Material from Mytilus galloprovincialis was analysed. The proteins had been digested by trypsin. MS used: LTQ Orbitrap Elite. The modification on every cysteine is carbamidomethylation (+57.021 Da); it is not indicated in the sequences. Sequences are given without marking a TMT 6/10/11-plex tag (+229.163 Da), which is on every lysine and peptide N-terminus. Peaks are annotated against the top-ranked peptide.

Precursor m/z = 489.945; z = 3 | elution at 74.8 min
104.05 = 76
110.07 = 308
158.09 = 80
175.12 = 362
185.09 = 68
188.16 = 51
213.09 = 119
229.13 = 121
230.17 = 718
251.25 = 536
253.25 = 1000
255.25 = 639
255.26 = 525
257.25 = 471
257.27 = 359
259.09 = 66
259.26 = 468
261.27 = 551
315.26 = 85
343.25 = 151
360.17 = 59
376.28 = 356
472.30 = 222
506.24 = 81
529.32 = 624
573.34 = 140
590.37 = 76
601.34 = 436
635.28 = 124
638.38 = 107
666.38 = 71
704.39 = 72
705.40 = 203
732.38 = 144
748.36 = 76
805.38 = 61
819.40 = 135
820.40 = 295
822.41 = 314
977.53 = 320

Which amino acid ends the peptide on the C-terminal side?
The residue is lysine (K).

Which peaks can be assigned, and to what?
110.07: H immonium, 230.17: cleaved tag, 315.26: a1, 343.25: b1, 376.28: y1, 529.32: b3, 573.34: y3-NH3, 590.37: y3, 638.38: a4, 666.38: b4, 705.40: y4, 977.53: b7

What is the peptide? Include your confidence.
LADHPDVDK [almost certain]